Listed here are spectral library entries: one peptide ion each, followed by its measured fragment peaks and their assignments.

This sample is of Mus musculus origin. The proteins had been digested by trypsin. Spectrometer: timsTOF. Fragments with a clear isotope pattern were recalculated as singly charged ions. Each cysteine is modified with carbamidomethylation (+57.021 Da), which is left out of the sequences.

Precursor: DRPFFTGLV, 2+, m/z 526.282
74.061 6 immonium T
84.045 5
84.081 6
86.097 100 immonium L/I
87.056 3
88.040 4 a1
101.071 4
102.055 5
110.072 6
118.087 18 y1
120.081 41 immonium F
129.102 8
130.065 2
130.087 2
132.102 2
136.076 7
143.118 7 internal GL-CO
147.113 3
152.057 3
157.134 2
159.092 2
166.086 9
169.097 2
171.113 3 internal GL
173.129 2
175.072 2
175.119 3
177.102 2
185.092 2
185.129 2
185.165 6
186.124 2
187.107 2
187.144 3
197.129 2
199.181 3
201.124 2
213.160 4 y2-H2O
215.139 5
227.175 2
231.170 2 y2
233.166 2
239.089 2
243.133 3
255.110 3 b2-NH3
261.160 2
263.138 2
272.135 2 b2
309.204 2
313.155 2
314.156 4
402.196 3 b7-H2O^2+
516.255 4 b4
563.331 2
663.323 3 b5
710.396 3
746.362 8 b6-H2O
777.368 3
793.401 3 a7
809.467 2
821.394 30 b7
906.482 10 a8
934.474 7 b8
1158.462 3
Confidence in the match: 0.98